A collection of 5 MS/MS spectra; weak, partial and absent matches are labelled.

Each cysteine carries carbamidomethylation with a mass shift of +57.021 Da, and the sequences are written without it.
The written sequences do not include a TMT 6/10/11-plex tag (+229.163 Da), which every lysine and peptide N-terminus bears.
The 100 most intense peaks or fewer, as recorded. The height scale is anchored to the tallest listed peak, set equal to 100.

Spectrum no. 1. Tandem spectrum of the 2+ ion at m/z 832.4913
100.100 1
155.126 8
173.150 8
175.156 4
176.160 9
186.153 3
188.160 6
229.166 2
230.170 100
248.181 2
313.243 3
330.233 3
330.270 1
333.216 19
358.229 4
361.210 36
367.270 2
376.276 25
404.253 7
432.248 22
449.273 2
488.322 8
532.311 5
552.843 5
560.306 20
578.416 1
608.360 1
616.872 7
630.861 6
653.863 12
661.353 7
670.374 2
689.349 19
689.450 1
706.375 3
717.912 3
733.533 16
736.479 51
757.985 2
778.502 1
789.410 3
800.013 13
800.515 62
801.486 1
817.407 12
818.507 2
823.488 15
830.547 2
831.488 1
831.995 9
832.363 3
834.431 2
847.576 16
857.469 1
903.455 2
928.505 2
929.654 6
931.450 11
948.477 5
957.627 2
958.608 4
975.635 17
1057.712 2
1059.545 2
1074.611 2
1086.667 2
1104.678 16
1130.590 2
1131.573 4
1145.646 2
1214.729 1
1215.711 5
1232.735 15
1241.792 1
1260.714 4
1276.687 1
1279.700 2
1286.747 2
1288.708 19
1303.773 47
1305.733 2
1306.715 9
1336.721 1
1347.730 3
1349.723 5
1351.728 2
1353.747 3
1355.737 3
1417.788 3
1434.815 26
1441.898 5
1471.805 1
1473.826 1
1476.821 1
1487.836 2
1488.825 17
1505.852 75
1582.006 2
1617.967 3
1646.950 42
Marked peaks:
376.276 → y1+
733.533 → y2+
847.576 → y3+
975.635 → y4+
488.322 → y4++
1104.678 → y5+
552.843 → y5++
1232.735 → y6+
616.872 → y6++
1303.773 → y7+
361.210 → b1+
432.248 → b2+
560.306 → b3+
689.349 → b4+
817.407 → b5+
931.450 → b6+
1288.708 → b7+
830.547 → y3-NH3+
957.627 → y4-H2O+
958.608 → y4-NH3+
1086.667 → y5-H2O+
1214.729 → y6-H2O+
1215.711 → y6-NH3+
608.360 → y6-NH3++
1286.747 → y7-NH3+
333.216 → a1+
404.253 → a2+
532.311 → a3+
661.353 → a4+
789.410 → a5+
903.455 → a6+
1260.714 → a7+
823.488 → prec-H2O++
230.170 → whole tag
Candidate peptides:
- MAQEQNKK, confident
Formula: C63[13C]12H129N16[15N]3O20S
Theoretical neutral mass: 1662.9696 Da

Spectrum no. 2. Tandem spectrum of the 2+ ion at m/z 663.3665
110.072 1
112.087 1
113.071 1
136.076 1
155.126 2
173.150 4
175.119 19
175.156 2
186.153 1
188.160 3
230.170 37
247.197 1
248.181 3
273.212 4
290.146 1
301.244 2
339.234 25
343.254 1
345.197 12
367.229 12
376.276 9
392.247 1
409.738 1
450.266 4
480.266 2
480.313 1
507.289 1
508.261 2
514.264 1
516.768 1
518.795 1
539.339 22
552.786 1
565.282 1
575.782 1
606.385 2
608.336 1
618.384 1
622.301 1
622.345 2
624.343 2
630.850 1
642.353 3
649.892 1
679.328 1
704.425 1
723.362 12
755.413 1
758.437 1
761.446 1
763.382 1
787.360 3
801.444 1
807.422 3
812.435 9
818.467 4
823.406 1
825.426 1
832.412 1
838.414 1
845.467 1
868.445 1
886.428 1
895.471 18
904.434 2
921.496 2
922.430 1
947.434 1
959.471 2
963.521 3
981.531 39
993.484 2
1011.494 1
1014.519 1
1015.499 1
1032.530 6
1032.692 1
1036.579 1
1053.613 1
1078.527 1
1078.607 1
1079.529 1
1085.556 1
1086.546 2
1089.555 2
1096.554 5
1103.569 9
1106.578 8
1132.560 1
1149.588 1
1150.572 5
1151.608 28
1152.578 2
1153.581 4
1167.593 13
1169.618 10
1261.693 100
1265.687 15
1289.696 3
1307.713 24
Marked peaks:
175.119 → y1+
290.146 → y2+
704.425 → y4+
761.446 → y5+
818.467 → y6+
409.738 → y6++
981.531 → y7+
345.197 → b1+
508.261 → b2+
565.282 → b3+
622.301 → b4+
679.328 → b5+
1036.579 → b6+
518.795 → b6++
1151.608 → b7+
801.444 → y6-NH3+
963.521 → y7-H2O+
480.266 → a2+
112.087 → immonium R-NH3
136.076 → immonium Y
230.170 → whole tag
Candidate peptides:
- DYGGGKDR, confident
Formula: C51[13C]8H94N14[15N]2O18
Theoretical neutral mass: 1324.7141 Da

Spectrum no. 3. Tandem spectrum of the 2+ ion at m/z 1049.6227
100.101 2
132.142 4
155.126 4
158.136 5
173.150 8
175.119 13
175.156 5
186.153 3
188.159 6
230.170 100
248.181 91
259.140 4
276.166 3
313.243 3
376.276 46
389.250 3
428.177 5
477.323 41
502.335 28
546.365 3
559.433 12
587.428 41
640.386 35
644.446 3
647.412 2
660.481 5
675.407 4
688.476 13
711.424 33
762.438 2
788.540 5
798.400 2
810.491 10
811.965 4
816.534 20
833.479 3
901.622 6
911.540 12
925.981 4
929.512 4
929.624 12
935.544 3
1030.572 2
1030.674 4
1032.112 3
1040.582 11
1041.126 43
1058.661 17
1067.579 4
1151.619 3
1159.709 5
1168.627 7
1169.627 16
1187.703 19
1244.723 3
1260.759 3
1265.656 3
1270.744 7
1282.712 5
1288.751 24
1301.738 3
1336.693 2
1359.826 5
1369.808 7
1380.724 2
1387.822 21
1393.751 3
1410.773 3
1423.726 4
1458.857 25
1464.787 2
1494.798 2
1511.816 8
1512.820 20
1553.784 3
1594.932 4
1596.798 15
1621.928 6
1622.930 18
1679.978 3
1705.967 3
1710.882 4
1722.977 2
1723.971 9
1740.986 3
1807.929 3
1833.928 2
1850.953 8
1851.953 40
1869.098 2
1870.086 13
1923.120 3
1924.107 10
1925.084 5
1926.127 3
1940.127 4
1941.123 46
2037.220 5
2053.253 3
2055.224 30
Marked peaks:
376.276 → y1+
477.323 → y2+
640.386 → y3+
711.424 → y4+
810.491 → y5+
911.540 → y6+
1040.582 → y7+
1169.627 → y8+
1282.712 → y9+
1410.773 → y10+
1511.816 → y11+
587.428 → b1+
688.476 → b2+
816.534 → b3+
929.624 → b4+
1058.661 → b5+
1187.703 → b6+
1288.751 → b7+
1387.822 → b8+
1458.857 → b9+
1621.928 → b10+
1722.977 → b11+
1151.619 → y8-H2O+
1393.751 → y10-NH3+
1494.798 → y11-NH3+
1270.744 → b7-H2O+
1369.808 → b8-H2O+
559.433 → a1+
660.481 → a2+
788.540 → a3+
901.622 → a4+
1159.709 → a6+
1260.759 → a7+
1359.826 → a8+
230.170 → whole tag
Candidate peptides:
- KTQLEETVAYTK, confident
Formula: C86[13C]12H163N18[15N]3O28
Theoretical neutral mass: 2097.2290 Da

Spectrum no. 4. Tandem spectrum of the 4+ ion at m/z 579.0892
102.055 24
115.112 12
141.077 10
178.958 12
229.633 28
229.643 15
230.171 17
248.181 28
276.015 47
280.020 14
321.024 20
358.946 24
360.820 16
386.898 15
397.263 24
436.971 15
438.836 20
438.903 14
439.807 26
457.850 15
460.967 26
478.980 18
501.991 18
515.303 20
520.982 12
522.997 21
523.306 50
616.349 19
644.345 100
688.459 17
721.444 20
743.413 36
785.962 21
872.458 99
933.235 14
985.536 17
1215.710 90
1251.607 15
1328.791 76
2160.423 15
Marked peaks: none made
Candidate peptides: unknown

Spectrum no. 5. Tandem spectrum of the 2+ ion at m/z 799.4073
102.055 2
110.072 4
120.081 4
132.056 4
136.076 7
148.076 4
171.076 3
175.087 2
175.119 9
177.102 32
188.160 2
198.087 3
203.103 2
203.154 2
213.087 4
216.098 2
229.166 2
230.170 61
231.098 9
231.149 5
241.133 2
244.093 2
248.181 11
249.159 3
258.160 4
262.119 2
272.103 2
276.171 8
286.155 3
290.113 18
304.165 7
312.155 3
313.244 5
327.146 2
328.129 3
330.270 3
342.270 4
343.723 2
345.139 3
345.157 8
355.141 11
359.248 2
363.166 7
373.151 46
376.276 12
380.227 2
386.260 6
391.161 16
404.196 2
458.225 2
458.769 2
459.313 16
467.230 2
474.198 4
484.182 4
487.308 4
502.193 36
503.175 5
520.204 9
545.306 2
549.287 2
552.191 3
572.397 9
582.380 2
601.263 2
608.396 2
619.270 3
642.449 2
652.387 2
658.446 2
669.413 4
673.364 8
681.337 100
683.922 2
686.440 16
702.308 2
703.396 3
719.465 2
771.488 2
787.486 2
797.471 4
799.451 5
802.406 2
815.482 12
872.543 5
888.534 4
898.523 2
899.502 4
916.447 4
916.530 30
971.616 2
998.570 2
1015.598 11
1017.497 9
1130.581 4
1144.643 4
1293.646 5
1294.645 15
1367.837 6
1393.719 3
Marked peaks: none made
Candidate peptides: no peptide assigned

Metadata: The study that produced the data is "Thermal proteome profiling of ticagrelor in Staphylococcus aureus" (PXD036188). Derived from Staphylococcus aureus. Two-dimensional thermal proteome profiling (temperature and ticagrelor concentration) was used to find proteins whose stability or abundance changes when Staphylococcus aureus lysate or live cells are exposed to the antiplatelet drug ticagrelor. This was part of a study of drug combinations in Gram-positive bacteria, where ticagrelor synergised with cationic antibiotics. Sample details: tmt mix: ticagrelor doses and temperatures (2D thermal proteome profiling). Cleaved with trypsin. Instrument for these spectra: Q Exactive.